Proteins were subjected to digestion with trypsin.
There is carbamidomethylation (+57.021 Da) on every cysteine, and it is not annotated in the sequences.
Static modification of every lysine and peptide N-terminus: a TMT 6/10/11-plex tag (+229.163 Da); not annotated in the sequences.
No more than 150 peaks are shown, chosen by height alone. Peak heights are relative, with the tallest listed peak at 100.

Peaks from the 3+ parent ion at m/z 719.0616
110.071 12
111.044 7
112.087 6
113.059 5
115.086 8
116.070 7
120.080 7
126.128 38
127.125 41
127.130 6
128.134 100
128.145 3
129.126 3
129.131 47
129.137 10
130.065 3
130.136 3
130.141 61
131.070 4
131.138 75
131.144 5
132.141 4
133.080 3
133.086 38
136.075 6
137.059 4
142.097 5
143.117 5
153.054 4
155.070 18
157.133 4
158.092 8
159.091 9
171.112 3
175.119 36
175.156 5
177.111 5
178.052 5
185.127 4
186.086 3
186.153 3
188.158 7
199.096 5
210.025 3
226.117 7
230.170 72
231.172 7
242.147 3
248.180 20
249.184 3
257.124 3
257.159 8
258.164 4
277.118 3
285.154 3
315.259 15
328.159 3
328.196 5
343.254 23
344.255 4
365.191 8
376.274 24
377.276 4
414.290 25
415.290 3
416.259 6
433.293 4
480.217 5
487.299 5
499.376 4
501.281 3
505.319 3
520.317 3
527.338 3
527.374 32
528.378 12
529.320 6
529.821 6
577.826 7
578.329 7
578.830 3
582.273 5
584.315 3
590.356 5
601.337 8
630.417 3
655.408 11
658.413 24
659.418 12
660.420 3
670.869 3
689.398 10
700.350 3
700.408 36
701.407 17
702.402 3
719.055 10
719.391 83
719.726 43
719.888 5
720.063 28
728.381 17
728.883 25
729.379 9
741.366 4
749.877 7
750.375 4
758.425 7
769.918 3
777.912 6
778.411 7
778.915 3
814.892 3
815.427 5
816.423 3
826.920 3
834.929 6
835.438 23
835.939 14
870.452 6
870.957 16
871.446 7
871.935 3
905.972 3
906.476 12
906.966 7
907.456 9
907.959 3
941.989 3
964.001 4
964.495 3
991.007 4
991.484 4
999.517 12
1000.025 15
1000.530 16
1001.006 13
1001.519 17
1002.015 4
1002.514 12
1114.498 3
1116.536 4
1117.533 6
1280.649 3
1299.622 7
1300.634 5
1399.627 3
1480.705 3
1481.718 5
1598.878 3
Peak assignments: reporter ion at 128.134 | reporter ion at 131.138 | tag ion at 230.170 | reporter ion at 130.141 | reporter ion at 129.131 | reporter ion at 127.125 | reporter ion at 126.128 | y1 at 175.119 | y7 at 700.408 | b3 at 527.374 | b10++ isotope at 728.883 | b2 at 414.290 | b4 at 658.413 | b1 at 343.254 | b10++ at 728.381 | y7 isotope at 701.407 | a1 at 315.259 | b3 isotope at 528.378 | b4 isotope at 659.418 | p+++ at 719.055 | reporter ion at 129.137 | imm W at 159.091 | b10++ 2nd isotope at 729.379 | y1-NH3 at 158.092 | y6 at 601.337 | y2-NH3 at 257.159 | b11++ isotope at 778.411 | b8++ isotope at 578.329 | b8++ at 577.826 | y15++ at 871.446 | y16++ at 906.966 | tag ion isotope at 231.172 | b12++ at 834.929 | b13++ at 870.452 | reporter ion at 127.130 | imm R-NH3 at 112.087 | b11++ at 777.912 | y4 at 416.259 | y13-NH3 isotope at 1481.718 | reporter ion at 131.144 | y8 at 815.427 | y5 at 487.299 | y3-NH3 at 328.196 | a3 at 499.376 | reporter ion isotope at 132.141 | b1 isotope at 344.255 | y10 at 1116.536 | b16++ at 991.007 | y14++ at 814.892 | b11++ 2nd isotope at 778.915 | y13-NH3 at 1480.705 | b7++ at 520.317 | b2 isotope at 415.290 | reporter ion at 130.136 | b4 2nd isotope at 660.420 | int(VNA) at 285.154 | b8++ 2nd isotope at 578.830 | reporter ion at 129.126 | a4 at 630.417 | int(AAV) at 242.147 | int(NAAA) at 328.159 | b14++ at 905.972 | int(NAA) at 257.124 | y8 isotope at 816.423 | b9++ at 670.869 | y6-NH3 at 584.315
Proposed peptides:
* LALMPQRDWDVNAAAVR: very high, 99%
Modifications: only the fixed ones
Elemental formula: C92[13C]4H156N27[15N]O26S
Calculated monoisotopic mass: 2154.1571 Da
Neutral mass: 2154.163 Da